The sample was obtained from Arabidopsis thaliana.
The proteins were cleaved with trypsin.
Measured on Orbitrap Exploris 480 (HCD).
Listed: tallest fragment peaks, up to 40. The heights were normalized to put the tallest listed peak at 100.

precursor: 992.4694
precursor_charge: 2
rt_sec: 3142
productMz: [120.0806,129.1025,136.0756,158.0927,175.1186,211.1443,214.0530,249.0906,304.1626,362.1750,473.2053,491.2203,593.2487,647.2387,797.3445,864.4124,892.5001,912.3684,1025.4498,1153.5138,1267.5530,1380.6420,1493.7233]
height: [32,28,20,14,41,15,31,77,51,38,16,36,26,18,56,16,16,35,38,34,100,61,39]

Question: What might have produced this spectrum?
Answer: TM[Oxidation]LELLNQLDGFSSDER
Match confidence: very strong, 99%

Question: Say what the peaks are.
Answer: 175.1186 = y1, 304.1626 = y2, 593.2487 = y5, 797.3445 = y7, 912.3684 = y8, 1025.4498 = y9, 1153.5138 = y10, 1267.5530 = y11, 1380.6420 = y12, 1493.7233 = y13, 249.0906 = b2, 362.1750 = b3, 491.2203 = b4, 158.0927 = y1-NH3, 473.2053 = b4-H2O, 120.0806 = imm(F)

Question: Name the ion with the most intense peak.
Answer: m/z 1267.5530: y11, the last 11 residues (NQLDGFSSDER), charge 1+.

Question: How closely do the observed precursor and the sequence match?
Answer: Computed m/z 992.4700, giving -0.6 ppm error.